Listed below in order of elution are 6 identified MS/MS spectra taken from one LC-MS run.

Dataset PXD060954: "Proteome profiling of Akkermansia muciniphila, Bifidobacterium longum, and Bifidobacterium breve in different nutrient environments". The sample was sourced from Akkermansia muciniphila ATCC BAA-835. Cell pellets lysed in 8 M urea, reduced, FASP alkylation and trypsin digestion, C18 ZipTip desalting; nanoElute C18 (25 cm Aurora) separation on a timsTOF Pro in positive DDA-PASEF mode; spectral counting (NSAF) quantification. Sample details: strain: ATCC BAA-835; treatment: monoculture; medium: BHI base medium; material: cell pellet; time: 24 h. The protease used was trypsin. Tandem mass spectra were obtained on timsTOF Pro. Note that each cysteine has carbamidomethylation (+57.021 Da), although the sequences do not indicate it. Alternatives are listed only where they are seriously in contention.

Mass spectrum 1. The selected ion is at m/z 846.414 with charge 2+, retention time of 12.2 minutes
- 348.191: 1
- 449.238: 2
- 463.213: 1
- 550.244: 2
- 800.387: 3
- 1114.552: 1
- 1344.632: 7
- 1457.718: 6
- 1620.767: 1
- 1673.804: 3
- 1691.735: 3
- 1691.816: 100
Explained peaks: 1691.816 p | 1344.632 y13 | 1457.718 y14 | 800.387 y7 | 550.244 y5 | 449.238 b4 | 463.213 y4 | 1114.552 y11 | 1620.767 y15 | 348.191 b3
Ranking: {"AYITEGGTVHLSNDSK": 0.99}

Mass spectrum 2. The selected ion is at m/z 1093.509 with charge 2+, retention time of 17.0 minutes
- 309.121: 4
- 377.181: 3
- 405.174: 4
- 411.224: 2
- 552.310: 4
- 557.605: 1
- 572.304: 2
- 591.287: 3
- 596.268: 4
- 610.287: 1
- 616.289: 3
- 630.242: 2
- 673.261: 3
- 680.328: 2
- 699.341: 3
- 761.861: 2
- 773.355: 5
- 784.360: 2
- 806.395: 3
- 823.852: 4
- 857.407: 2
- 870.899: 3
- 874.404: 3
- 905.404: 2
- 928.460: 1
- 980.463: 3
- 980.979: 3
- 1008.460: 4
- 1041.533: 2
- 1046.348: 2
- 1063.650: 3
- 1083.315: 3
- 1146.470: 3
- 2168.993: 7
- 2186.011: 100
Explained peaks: 2186.011 p | 773.355 y6 | 309.121 b4-NH3 | 552.310 b6 | 699.341 b7 | 874.404 y14 2+ | 1041.533 b10 | 928.460 b9 | 610.287 y5
Ranking: {"NGGPILM[Oxidation]TQLENEYGSYQR": 0.90}

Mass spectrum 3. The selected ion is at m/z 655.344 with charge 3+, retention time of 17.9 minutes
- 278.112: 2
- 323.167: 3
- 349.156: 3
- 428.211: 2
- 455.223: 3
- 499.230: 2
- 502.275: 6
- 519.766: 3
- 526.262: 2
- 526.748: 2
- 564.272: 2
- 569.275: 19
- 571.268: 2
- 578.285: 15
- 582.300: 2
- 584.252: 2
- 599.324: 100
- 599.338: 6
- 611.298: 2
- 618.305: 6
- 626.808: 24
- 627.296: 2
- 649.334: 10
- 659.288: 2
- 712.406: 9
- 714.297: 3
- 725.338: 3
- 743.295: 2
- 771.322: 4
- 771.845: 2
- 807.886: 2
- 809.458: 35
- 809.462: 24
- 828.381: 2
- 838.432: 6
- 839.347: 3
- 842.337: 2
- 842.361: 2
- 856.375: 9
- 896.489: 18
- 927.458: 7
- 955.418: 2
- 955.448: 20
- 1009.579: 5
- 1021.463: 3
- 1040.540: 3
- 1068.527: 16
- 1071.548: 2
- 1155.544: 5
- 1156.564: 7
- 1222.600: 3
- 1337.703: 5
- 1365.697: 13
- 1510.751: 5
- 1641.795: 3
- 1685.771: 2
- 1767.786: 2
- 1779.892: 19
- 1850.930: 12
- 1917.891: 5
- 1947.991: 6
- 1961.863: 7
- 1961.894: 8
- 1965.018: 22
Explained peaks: 599.324 y5 | 626.808 b12 2+ | 809.462 y7 | 955.448 b9 | 1779.892 y16 | 569.275 b11-H2O 2+ | 896.489 y8 | 1068.527 b10 | 578.285 b11 2+ | 1365.697 b13 | 1850.930 y17 | 649.334 p-H2O 3+ | 712.406 y6 | 856.375 b8 | 618.305 b12-NH3 2+ | 502.275 y4 | 1155.544 b11 | 1009.579 y9 | 1337.703 a13 | 1040.540 a10 | 725.338 b7 | 839.347 b8-NH3 | 582.300 y5-NH3 | 828.381 a8 | 526.262 b10-NH3 2+
Ranking: {"LAGNTMHMVLSPLPAQQR": 0.99}

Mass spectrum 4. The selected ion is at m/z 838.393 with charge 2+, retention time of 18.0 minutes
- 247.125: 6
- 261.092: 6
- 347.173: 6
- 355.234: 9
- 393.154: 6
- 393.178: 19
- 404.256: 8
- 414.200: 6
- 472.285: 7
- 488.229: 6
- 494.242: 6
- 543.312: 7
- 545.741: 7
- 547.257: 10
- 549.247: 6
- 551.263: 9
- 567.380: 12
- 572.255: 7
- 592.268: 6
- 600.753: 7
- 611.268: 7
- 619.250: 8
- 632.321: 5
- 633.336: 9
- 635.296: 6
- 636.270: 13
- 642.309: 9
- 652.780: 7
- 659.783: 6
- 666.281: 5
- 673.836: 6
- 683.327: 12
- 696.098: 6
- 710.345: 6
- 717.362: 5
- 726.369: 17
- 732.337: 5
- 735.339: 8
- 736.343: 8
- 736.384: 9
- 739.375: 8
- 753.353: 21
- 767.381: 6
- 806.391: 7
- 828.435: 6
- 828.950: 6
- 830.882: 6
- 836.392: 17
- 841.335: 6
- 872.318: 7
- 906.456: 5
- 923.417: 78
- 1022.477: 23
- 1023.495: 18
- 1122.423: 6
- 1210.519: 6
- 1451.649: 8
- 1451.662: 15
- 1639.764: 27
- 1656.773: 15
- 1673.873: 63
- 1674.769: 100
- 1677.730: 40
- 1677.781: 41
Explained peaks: 923.417 y8 | 1022.477 y9 | 753.353 b7 | 393.178 b4 | 836.392 y7 | 636.270 b6-H2O | 642.309 y11 2+ | 736.343 b7-NH3 | 735.339 b7-H2O | 806.391 p-CH4SO 2+
Ranking: {"GSTFFNVSGM[Oxidation]TLDQR": 0.90}

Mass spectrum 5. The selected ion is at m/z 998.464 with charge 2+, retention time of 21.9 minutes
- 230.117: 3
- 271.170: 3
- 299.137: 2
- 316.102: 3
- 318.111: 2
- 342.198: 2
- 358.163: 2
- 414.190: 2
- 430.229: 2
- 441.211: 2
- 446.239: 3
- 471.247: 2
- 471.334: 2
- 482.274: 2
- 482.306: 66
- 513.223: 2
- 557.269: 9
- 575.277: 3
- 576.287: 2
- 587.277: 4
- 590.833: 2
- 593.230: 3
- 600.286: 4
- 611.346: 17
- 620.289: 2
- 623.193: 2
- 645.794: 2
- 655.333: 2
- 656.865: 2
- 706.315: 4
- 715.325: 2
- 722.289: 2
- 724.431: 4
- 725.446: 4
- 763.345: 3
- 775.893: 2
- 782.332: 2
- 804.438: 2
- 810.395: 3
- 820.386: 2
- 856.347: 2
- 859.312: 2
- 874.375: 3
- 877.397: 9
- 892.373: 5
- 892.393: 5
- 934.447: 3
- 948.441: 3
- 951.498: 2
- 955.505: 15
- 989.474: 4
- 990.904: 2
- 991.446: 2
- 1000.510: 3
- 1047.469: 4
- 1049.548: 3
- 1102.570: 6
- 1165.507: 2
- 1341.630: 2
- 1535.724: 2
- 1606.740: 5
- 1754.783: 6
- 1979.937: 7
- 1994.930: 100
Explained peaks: 482.306 y4 | 611.346 y5 | 557.269 b5-H2O | 877.397 y15 2+ | 1606.740 y14 | 892.393 b8 | 989.474 p-H2O 2+ | 706.315 b6 | 724.431 y6 | 446.239 int. LFGQ | 763.345 b7 | 271.170 y2-NH3 | 874.375 b8-H2O | 575.277 b5 | 318.111 int. MGE
Ranking: {"ELFGQMGEGCYLEPPLR": 0.99}

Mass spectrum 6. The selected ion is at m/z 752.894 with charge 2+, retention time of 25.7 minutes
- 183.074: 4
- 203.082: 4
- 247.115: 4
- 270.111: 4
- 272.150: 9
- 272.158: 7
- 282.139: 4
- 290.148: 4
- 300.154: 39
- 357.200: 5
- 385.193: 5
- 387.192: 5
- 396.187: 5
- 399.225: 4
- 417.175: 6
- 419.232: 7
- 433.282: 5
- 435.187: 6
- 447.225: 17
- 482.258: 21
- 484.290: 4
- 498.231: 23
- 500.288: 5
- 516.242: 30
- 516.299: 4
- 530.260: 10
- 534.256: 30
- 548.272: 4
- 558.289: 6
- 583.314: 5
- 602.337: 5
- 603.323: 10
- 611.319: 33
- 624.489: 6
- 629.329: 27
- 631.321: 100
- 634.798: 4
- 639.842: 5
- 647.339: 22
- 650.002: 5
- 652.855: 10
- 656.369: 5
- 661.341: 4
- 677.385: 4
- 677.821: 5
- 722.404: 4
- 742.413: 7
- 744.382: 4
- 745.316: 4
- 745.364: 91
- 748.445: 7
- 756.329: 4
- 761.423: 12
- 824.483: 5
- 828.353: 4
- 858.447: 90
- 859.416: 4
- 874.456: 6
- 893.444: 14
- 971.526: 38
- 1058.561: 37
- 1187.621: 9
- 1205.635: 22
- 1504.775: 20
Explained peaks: 631.321 y5 | 745.364 y6 | 858.447 y7 | 300.154 b3 | 971.526 b9 | 1058.561 y9 | 534.256 b5 | 516.242 b5-H2O | 629.329 b6-H2O | 647.339 b6 | 1205.635 y10 | 1504.775 p | 447.225 b4 | 652.855 y11 2+ | 603.323 y10 2+ | 1187.621 y10-H2O | 742.413 b7-H2O | 419.232 a4 | 272.158 a3 | 874.456 b8 | 290.148 y2 | 183.074 b2-H2O | 744.382 p-NH3 2+ | 282.139 b3-H2O
Ranking: {"EAVFSILNPLMDR": 0.99}